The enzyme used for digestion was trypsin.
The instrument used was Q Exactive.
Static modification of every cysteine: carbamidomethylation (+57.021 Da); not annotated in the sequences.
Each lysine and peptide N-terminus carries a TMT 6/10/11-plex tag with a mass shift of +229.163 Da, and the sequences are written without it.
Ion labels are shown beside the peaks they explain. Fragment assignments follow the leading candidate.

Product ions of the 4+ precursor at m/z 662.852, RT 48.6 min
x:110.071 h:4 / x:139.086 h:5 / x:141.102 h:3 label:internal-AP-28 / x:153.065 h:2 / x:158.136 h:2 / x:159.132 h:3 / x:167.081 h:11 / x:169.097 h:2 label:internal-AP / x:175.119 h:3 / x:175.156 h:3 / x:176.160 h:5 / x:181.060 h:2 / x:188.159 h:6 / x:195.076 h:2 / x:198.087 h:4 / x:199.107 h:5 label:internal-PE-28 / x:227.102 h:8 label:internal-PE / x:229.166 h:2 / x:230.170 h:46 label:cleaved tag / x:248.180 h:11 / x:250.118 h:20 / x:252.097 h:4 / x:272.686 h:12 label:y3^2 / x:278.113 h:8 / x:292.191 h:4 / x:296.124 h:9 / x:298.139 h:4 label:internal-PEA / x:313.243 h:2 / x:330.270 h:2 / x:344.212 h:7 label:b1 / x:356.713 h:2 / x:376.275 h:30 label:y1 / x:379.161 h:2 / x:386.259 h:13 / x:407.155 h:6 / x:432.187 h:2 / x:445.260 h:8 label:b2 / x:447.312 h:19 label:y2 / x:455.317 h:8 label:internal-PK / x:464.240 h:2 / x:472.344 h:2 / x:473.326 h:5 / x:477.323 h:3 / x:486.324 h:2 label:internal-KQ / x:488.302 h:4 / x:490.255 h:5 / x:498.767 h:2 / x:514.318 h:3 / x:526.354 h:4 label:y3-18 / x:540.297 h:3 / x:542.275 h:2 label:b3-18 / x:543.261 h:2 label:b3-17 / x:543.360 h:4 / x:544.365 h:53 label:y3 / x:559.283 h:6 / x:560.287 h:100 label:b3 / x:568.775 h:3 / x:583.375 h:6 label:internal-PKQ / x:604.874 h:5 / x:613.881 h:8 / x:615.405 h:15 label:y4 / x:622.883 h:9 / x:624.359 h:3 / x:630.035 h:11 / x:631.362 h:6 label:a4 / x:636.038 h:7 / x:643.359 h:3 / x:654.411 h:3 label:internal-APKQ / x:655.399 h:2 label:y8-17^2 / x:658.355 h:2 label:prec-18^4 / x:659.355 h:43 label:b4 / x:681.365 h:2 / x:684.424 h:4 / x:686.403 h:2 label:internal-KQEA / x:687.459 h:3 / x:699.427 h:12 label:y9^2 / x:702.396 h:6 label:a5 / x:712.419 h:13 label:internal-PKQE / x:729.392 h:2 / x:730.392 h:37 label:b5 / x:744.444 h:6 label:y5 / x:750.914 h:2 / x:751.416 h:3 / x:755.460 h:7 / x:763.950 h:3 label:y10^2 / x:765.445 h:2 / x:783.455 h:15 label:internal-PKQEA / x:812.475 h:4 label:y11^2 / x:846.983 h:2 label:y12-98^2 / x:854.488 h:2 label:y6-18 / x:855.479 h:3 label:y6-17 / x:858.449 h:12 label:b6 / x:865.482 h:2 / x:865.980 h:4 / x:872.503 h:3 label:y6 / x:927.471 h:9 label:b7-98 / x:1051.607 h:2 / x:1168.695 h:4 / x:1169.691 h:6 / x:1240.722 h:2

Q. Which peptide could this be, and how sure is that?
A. NTDVAQS(+79.97)PEAPKQEAPAK (99%)